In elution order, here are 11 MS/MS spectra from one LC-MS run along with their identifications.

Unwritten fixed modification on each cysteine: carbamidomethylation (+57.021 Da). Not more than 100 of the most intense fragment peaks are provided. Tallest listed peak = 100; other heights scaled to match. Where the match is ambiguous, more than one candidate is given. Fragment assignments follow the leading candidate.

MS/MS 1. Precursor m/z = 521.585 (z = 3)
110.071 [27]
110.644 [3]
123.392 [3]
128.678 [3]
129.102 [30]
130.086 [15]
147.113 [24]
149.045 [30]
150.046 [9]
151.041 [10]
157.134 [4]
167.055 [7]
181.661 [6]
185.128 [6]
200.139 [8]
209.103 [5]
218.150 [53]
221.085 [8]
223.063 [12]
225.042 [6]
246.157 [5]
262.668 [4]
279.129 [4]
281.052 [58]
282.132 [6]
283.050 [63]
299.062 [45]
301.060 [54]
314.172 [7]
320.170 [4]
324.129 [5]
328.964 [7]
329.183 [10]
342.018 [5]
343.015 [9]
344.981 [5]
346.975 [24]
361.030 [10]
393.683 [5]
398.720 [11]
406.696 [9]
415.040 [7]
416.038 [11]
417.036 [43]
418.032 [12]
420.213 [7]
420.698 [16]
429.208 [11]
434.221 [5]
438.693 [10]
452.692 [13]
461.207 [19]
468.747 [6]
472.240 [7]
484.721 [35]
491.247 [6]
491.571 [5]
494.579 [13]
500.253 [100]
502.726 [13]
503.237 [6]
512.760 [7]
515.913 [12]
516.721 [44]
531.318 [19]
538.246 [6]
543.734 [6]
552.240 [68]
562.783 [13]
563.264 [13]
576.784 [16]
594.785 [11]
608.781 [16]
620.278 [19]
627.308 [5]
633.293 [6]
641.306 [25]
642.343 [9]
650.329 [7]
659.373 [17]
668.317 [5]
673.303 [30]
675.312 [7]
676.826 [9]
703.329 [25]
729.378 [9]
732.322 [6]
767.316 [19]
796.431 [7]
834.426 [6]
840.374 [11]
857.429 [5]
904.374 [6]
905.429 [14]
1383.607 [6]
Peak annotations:
147.113  y1
218.150  y2
531.318  y5
659.373  y6
796.431  y7
398.720  y7++
472.240  y8++
320.170  b2
434.221  b3
563.264  b4
282.132  b4++
620.278  b5
767.316  b6
904.374  b7
452.692  b7++
516.721  b8++
552.240  b9++
608.781  b10++
673.303  b11++
129.102  y1-H2O
130.086  y1-NH3
200.139  y2-H2O
329.183  y3-H2O
642.343  y6-NH3
840.374  b7-CH4SO
543.734  b9-NH3++
500.253  prec-CH4SO+++
515.913  prec-NH3+++
314.172  internal AIE
110.071  H immonium
Putative peptide: RYNEGM(ox)HQAIEAK (99%)
Calculated monoisotopic mass: 1561.7307 Da

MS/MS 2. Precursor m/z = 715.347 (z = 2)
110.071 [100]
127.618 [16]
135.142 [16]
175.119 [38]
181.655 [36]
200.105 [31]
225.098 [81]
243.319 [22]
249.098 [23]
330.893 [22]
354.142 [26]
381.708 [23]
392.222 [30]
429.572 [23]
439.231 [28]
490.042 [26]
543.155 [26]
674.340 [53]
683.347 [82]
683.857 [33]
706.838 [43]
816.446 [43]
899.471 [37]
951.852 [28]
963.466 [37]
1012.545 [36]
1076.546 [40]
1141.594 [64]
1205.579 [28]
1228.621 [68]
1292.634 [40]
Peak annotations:
175.119  y1
816.446  y7
963.466  y8
1076.546  y9
1205.579  y10
1292.634  y11
225.098  b2
354.142  b3
899.471  y8-CH4SO
1141.594  y10-CH4SO
1228.621  y11-CH4SO
683.347  prec-CH4SO++
706.838  prec-NH3++
110.071  H immonium
Putative peptide: HSEIM(ox)GTINQQR (99%)
Calculated monoisotopic mass: 1428.6780 Da

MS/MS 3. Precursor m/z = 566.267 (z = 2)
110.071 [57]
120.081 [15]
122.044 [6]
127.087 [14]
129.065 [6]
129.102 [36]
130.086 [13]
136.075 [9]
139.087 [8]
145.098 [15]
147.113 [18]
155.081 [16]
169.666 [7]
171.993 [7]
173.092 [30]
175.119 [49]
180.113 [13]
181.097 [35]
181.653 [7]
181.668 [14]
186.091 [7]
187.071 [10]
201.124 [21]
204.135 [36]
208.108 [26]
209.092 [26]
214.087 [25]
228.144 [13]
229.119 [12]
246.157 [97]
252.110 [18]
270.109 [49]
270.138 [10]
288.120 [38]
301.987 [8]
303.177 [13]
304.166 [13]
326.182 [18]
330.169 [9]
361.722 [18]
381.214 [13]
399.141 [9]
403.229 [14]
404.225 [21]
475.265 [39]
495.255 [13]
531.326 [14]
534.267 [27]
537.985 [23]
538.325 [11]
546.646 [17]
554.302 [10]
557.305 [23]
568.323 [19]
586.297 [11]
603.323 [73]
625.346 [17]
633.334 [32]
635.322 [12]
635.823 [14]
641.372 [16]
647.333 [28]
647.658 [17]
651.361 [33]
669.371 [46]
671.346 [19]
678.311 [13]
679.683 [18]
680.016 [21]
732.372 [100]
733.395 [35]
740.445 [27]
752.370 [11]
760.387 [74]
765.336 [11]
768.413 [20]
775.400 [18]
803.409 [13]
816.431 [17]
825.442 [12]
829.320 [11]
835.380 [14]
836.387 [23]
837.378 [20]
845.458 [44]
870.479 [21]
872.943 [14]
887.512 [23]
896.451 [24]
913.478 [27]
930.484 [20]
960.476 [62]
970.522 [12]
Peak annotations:
147.113  y1
204.135  y2
733.395  y7
252.110  b2
399.141  b3
829.320  b7
129.102  y1-H2O
130.086  y1-NH3
816.431  y8-CH4SO
765.336  b7-CH4SO
534.267  prec-CH4SO++
110.071  H immonium
120.081  F immonium
Putative peptide: HNM(ox)PFGEVGK (90%)
Calculated monoisotopic mass: 1130.5179 Da
Probable co-eluting peptide: ATDLEQATGAR, charge 2, m/z 566.78; its peaks: b2 173.092, y1 175.119, y2 246.157, b3 288.120, y3 303.177, y4 404.225, y5 475.265, y6 603.323, y9 960.476

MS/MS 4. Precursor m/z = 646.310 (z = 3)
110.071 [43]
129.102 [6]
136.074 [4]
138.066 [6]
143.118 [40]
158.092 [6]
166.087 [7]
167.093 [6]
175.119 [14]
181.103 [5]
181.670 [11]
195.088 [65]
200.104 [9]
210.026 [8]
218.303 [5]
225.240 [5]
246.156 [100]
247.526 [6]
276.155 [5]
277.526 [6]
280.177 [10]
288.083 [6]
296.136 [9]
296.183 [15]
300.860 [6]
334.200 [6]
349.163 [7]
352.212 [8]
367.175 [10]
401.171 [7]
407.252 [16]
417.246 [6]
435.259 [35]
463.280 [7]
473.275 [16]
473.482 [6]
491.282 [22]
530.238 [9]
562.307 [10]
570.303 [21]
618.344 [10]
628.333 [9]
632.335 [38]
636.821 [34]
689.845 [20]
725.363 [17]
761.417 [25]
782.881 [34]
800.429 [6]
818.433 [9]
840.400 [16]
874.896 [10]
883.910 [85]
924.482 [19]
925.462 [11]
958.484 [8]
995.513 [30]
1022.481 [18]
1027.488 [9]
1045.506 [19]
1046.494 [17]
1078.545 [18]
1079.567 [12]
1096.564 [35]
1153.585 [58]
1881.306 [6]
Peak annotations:
175.119  y1
246.156  y2
632.335  y11++
689.845  y12++
725.363  y13++
782.881  y14++
840.400  y15++
883.910  y16++
158.092  y1-NH3
874.896  y16-H2O++
143.118  a2
110.071  H immonium
Putative peptide: GISDDADAQAHPDRLEAR (90%)
Calculated monoisotopic mass: 1935.9035 Da

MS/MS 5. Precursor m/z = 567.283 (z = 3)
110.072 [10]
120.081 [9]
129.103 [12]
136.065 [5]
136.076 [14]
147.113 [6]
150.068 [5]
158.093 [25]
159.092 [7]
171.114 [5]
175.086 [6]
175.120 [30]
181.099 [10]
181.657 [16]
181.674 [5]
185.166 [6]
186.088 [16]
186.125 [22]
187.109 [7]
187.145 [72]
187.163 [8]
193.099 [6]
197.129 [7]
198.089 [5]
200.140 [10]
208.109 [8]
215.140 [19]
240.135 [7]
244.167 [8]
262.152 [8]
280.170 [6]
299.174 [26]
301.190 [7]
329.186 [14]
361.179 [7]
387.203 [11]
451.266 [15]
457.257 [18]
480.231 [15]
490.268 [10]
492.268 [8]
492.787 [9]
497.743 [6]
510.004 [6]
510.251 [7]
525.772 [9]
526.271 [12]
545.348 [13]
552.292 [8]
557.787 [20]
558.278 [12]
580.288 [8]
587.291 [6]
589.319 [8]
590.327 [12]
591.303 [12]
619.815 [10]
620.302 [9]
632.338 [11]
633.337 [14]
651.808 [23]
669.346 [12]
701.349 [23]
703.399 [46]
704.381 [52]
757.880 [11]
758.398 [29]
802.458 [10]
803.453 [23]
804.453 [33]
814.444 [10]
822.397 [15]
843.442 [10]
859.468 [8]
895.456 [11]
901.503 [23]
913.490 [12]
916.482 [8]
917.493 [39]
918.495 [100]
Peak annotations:
175.120  y1
492.268  y4
822.397  y7
480.231  y8++
651.808  y12++
701.349  y13++
757.880  y14++
186.088  b2
299.174  b3
758.398  y7-CH4SO
895.456  y8-CH4SO
669.346  y13-CH4SO++
158.093  a2
110.072  H immonium
159.092  W immonium
Putative peptide: NALVGSAQHGWSGLM(ox)R (90%)
Calculated monoisotopic mass: 1698.8260 Da

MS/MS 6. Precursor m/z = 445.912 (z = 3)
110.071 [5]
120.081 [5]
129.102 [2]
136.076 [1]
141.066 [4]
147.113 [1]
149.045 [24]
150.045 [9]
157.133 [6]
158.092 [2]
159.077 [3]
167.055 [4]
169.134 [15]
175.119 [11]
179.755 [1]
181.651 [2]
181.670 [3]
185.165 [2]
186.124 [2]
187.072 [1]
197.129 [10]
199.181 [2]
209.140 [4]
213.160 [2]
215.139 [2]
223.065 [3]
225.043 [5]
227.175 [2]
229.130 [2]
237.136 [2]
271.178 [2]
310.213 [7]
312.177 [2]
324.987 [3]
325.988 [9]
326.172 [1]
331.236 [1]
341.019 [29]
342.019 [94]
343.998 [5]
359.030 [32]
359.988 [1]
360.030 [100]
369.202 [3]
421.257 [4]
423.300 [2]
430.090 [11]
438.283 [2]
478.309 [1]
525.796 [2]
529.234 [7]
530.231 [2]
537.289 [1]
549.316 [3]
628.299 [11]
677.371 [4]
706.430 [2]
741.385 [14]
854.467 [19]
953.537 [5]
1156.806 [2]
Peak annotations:
175.119  y1
312.177  y2
369.202  y3
529.234  y4
628.299  y5
741.385  y6
854.467  y7
953.537  y8
525.796  y9++
187.072  b2
158.092  y1-NH3
159.077  a2
110.071  H immonium
Putative peptide: ADVPVLLVCGHR (99%)
Calculated monoisotopic mass: 1334.7129 Da

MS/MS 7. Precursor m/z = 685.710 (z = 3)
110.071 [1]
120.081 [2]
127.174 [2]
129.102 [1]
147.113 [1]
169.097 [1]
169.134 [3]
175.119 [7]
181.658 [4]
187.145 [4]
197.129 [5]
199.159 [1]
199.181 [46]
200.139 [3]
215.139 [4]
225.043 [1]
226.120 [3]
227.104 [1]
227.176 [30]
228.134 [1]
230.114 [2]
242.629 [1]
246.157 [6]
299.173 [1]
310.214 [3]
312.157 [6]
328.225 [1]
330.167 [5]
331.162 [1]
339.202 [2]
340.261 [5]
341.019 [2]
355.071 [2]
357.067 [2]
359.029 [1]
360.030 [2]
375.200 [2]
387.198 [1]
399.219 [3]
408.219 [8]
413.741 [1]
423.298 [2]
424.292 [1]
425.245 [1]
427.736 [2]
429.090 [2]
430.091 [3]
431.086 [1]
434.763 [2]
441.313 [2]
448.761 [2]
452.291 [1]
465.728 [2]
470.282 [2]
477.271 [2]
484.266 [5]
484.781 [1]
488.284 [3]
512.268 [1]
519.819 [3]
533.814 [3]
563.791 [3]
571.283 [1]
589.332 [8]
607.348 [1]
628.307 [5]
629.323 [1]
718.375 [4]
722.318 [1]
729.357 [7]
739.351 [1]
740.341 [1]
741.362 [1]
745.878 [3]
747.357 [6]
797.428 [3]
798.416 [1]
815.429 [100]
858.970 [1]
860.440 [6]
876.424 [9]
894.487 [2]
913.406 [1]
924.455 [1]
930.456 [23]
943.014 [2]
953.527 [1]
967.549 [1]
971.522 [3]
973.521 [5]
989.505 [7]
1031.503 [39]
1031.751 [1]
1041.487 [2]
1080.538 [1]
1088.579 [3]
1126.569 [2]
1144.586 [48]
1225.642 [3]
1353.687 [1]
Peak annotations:
175.119  y1
387.198  y3
242.629  y4++
571.283  y5
628.307  y6
729.357  y7
876.424  y8
989.505  y9
1088.579  y10
1225.642  y11
1353.687  y12
745.878  y13++
858.970  y15++
894.487  y16++
943.014  y17++
971.522  y18++
339.202  b4
452.291  b5
967.549  b9
533.814  b10++
424.292  a5
110.071  H immonium
120.081  F immonium
Putative peptide: IGPALIHQHVLFTGSPPDR (90%)
Calculated monoisotopic mass: 2054.1061 Da
Probable co-eluting peptide: LILTDPETIEAR, charge 2, m/z 685.88; its peaks: b2 227.176, y2 246.157, b3 340.261, y3 375.200, y4 488.284, y5 589.332, y6 718.375, y7 815.429, y8 930.456, y9 1031.503, y10 1144.586

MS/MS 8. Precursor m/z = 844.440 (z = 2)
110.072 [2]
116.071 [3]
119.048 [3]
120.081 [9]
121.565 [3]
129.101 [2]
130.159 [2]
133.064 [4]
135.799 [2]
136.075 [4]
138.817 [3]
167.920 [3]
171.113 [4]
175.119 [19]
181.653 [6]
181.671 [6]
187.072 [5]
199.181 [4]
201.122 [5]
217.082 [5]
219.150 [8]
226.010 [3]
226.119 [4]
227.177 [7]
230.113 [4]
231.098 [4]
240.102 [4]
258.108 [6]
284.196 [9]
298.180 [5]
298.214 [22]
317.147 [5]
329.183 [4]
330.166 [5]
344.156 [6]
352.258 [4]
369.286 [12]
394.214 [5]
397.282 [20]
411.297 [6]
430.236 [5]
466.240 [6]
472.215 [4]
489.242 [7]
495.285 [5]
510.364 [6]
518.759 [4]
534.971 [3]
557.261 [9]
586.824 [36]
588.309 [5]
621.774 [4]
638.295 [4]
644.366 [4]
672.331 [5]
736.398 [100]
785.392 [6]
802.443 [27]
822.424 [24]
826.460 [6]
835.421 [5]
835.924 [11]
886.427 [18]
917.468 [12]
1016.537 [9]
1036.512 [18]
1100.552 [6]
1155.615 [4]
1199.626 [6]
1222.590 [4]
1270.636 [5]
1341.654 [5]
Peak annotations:
175.119  y1
489.242  y5
588.309  y6
802.443  y8
917.468  y9
1016.537  y10
586.824  y11++
736.398  y14++
217.082  b2
330.166  b3
672.331  b6
886.427  b8
1100.552  b10
1199.626  b11
344.156  y3-NH3
472.215  y5-NH3
1155.615  y11-NH3
1270.636  y12-NH3
785.392  y15-NH3++
835.421  prec-H2O++
835.924  prec-NH3++
187.072  internal AD
258.108  internal AGE
Putative peptide: TDLADRVDTLVGAGER (90%)
Calculated monoisotopic mass: 1686.8537 Da

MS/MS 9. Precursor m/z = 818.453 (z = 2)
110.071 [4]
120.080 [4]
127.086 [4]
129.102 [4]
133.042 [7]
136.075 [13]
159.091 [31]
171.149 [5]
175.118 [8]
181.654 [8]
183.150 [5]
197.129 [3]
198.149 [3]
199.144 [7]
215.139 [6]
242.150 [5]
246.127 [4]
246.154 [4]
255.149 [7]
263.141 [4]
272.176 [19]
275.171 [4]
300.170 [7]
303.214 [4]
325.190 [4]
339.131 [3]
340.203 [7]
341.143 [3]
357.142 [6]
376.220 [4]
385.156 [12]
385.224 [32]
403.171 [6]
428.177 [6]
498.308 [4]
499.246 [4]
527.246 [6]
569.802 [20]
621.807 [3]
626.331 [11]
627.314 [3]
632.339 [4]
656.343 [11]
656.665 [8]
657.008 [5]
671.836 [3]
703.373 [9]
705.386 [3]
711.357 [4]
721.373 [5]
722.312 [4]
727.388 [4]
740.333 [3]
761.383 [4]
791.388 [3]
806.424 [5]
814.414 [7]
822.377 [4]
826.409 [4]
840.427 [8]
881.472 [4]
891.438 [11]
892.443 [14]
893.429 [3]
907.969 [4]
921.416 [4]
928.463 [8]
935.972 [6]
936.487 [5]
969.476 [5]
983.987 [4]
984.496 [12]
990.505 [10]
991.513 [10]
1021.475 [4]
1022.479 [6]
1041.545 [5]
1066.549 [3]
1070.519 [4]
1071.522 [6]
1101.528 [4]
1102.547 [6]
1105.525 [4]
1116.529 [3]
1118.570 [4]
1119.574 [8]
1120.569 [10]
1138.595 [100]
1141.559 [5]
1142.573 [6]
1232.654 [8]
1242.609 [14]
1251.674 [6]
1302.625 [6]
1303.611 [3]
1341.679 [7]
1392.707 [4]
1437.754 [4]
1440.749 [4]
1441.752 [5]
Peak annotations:
175.118  y1
656.343  y6
727.388  y7
814.414  y8
928.463  y9
1041.545  y10
1138.595  y11
569.802  y11++
1251.674  y12
1437.754  y13
199.144  b2
385.224  b3
498.308  b4
1120.569  y11-H2O
171.149  a2
110.071  H immonium
159.091  W immonium
Putative peptide: VVWLPLNSAGSTVHR (99%)
Calculated monoisotopic mass: 1634.8893 Da
Probable co-eluting peptide: ELCLQVTDDLATAGK, charge 2, m/z 817.41; its peaks: y3 275.171, y4 376.220, y9 891.438, y10 990.505, y11 1118.570

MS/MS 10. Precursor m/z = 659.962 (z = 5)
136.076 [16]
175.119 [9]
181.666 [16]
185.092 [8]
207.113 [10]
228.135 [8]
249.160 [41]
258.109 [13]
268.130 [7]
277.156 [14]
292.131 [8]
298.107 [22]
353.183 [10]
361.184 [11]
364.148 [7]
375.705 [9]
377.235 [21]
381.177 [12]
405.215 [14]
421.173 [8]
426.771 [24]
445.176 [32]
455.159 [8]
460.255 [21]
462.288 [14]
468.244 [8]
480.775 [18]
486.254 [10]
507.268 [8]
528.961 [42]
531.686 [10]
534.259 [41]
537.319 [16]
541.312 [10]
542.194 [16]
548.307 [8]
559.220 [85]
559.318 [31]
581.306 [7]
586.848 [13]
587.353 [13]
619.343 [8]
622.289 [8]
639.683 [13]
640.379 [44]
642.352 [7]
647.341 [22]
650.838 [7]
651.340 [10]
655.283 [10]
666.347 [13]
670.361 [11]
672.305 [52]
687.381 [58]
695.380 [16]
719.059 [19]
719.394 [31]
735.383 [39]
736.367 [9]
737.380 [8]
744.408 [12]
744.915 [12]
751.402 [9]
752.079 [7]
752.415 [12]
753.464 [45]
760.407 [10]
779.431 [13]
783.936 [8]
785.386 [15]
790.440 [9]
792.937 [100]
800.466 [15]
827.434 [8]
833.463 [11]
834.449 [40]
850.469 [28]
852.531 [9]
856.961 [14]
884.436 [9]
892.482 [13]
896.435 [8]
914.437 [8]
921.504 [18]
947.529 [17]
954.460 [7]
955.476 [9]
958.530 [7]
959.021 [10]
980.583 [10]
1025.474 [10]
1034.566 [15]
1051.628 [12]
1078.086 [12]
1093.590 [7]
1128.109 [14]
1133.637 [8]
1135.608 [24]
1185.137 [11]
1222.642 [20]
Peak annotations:
175.119  y1
361.184  y3
460.255  y4
559.318  y5
687.381  y6
800.466  y7
642.352  y12++
779.431  y21+++
228.135  b4++
375.705  b7++
480.775  b9++
537.319  b10++
586.848  b11++
958.530  b17++
695.380  b19+++
1078.086  b20++
719.059  b20+++
752.079  b21+++
541.312  y5-H2O
670.361  y6-NH3
587.353  b11++ M+1
719.394  b20+++ M+1
752.415  b21+++ M+1
Putative peptide: LRGQGHTPLLVACDLQRPAAVNQLQVVGER (99%)
Calculated monoisotopic mass: 3294.7731 Da
Probable co-eluting peptide: RGDLVVIVAGAPPGTVGSTNLIHVHR, charge 4, m/z 659.63; its peaks: y4 548.307, b6 640.379, b7 753.464, b8 852.531, b11 1051.628

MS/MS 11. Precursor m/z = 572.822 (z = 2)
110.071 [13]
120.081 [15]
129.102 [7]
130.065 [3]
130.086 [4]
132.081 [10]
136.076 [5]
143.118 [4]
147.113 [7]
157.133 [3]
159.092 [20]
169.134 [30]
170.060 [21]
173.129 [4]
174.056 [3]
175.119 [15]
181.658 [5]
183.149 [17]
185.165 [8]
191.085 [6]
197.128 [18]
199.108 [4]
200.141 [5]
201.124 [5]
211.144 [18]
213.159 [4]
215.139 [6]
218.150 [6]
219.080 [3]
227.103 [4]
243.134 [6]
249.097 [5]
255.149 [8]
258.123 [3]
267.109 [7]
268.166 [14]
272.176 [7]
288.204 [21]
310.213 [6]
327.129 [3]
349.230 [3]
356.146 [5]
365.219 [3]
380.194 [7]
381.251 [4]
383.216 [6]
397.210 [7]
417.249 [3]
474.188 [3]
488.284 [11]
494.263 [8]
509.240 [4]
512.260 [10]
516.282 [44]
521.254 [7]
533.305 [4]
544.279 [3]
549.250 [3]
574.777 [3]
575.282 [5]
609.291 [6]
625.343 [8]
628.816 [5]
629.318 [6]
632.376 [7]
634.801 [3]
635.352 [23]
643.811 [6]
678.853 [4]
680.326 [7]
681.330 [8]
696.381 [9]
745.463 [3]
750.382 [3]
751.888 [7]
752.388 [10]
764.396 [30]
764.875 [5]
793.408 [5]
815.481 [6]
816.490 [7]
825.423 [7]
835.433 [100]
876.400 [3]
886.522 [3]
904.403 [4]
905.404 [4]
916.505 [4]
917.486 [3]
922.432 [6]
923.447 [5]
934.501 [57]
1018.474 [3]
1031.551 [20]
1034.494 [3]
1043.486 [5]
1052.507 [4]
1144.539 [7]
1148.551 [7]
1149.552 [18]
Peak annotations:
175.119  y1
288.204  y2
417.249  y3
488.284  y4
635.352  y5
764.396  y6
835.433  y7
934.501  y8
1031.551  y9
516.282  y9++
211.144  b2
310.213  b3
381.251  b4
183.149  a2
169.134  internal PV-CO
197.128  internal PV
215.139  internal EL-CO
243.134  internal EL
268.166  internal PVA
397.210  internal PVAE
544.279  internal PVAEF
120.081  F immonium
Putative peptide: LPVAEFAELR (99%)
Calculated monoisotopic mass: 1143.6288 Da
Probable co-eluting peptide: WLEHPEELADEFAK, charge 3, m/z 571.94; its peaks: y1 147.113, y2 218.150, y3 365.219, y4 494.263, y5 609.291, y6 680.326, y7 793.408, b8 1034.494, y10 1148.551

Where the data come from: The analysed material came from Mycobacterium tuberculosis H37Rv. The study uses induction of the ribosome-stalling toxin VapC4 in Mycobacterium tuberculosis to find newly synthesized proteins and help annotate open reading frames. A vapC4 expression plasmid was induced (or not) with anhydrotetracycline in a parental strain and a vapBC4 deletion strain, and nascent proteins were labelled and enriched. The proteins had been digested by trypsin. These spectra were measured on Orbitrap Eclipse.